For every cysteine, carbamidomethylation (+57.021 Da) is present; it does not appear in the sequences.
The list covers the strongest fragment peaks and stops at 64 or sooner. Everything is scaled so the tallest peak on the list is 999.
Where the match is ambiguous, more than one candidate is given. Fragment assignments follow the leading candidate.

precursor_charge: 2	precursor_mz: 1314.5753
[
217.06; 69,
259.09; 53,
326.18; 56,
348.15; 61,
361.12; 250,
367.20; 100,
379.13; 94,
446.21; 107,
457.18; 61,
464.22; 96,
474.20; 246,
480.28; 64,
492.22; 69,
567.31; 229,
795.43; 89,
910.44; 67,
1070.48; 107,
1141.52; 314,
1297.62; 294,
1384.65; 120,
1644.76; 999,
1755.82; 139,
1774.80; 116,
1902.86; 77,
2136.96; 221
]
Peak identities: 367.20 (y3 +GYK), 480.28 (y4 +L), 567.31 (y5 +S), 795.43 (y7 +LD), 910.44 (y8 +D), 1070.48 (y9 +C), 1141.52 (y10 +A), 1297.62 (y12 +GV), 1384.65 (y13 +S), 1644.76 (y15 +PY), 1902.86 (y17 +EE), 2136.96 (y19 +SF), 379.13 (b4), 492.22 (b5 +I), 361.12 (b4-18), 474.20 (b5-18), 464.22 (a5), 259.09 (internal EE), 348.15 (internal PYS)
Match: GSM[Oxidation]SISFEEPYSGVACDLDSLGYK
Posterior probability: 99%
Mods: oxidation on M3
Calculated mass: 2627.1407 Da
Error: -1.8 ppm
Bonds covered: 13 of 23
Observed mass: 2627.136 Da

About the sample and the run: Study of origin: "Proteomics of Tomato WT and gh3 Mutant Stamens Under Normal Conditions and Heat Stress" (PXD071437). The sample comes from Solanum lycopersicum. Recorded for this sample: strain: Micro-Tom; material: stamens from 10 mm floral buds. Protease used: trypsin. The mass spectrometer was Q Exactive.